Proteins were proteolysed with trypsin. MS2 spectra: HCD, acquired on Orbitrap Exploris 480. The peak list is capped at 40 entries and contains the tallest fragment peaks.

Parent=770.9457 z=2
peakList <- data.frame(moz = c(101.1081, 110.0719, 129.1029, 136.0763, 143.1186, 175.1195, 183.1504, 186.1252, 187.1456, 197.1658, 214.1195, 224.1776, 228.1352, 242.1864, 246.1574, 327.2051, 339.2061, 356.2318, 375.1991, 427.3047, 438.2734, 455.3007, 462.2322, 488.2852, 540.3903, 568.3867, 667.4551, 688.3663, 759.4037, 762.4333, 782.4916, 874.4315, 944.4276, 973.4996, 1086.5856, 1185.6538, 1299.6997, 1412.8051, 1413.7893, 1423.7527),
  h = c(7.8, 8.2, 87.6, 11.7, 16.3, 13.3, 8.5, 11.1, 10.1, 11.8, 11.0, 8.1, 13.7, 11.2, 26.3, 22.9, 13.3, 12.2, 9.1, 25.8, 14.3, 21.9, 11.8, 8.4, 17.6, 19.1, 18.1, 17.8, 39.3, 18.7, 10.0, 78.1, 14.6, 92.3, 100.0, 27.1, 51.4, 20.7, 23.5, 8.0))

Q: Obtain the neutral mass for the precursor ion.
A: In daltons, 1539.877, from (m/z − 1.00728) × 2.

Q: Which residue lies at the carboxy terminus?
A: That is arginine (R).

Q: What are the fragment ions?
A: y1 +R = 175.1195 | y2 +A = 246.1574 | y3 +E = 375.1991 | y4 +L = 488.2852 | y6 +AE = 688.3663 | y7 +A = 759.4037 | y8 +D = 874.4315 | y9 +V = 973.4996 | y10 +L = 1086.5856 | y11 +V = 1185.6538 | y12 +N = 1299.6997 | b2 +KL = 242.1864 | b3 +N = 356.2318 | b4 +V = 455.3007 | b5 +L = 568.3867 | b6 +V = 667.4551 | b2-H2O = 224.1776 | b3-NH3 = 339.2061 | b4-NH3 = 438.2734 | a1 = 101.1081 | a4 = 427.3047 | a5 = 540.3903 | precursor-NH3^2 = 762.4333 | internal-NV-CO = 186.1252 | internal-NV = 214.1195 | internal-LN = 228.1352 | internal-LNV = 327.2051

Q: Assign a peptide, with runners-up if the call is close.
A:
#1 KLNVLVDAAELEAR [almost certain, 99%]

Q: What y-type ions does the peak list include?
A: y1, y2, y3, y4, y6, y7, y8, y9, y10, y11 and y12.

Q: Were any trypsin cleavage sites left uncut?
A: Total missed: 1 (after K1).

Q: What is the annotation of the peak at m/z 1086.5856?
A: It is y10 at m/z 1086.5856: the last 10 residues (LVDAAELEAR), charge 1+.

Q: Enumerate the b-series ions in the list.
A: b2, b3, b4, b5 and b6.